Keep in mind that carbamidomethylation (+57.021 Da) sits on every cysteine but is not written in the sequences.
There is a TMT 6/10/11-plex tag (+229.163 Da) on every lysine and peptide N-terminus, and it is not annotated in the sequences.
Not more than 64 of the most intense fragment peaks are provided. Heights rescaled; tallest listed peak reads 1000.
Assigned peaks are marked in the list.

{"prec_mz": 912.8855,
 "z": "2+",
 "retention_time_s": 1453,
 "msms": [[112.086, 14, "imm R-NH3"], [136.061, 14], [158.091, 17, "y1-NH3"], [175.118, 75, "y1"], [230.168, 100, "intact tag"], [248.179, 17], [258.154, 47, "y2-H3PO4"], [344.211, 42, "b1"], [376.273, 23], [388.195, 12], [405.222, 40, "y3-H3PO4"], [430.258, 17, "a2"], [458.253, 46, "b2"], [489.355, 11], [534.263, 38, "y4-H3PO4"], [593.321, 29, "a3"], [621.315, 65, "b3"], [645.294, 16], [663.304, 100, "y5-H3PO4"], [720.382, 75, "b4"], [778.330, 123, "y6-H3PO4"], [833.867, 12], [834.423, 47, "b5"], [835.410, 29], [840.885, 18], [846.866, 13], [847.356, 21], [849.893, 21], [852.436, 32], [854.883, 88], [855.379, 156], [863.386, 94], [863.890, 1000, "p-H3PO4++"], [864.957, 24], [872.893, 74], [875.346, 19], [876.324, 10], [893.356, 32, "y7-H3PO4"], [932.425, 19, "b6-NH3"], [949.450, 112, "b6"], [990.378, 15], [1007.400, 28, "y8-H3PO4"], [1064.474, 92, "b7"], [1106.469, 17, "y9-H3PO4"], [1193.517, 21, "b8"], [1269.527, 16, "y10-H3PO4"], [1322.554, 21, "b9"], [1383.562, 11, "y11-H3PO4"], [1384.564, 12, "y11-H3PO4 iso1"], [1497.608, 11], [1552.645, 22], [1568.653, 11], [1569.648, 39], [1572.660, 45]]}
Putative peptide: NNYVNDDEEFT[Phospho]R 0.99
Modified residues: phosphorylation on T11 | Calculated mass: 1823.7566 Da | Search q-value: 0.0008 | Protein match: Probable serine/threonine-protein kinase CA_C1728 (CA_C1728, Q97IC2) | Residues: 271-282 | Organism: Clostridium acetobutylicum | Measured neutral mass: 1823.756 Da | Order taken from the database: F10-T11

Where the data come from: The biological material was derived from Clostridium acetobutylicum. Sample details: medium: P2 fermentation medium. Cleavage enzyme: trypsin. Instrument used: Q Exactive. Fragmentation used: HCD.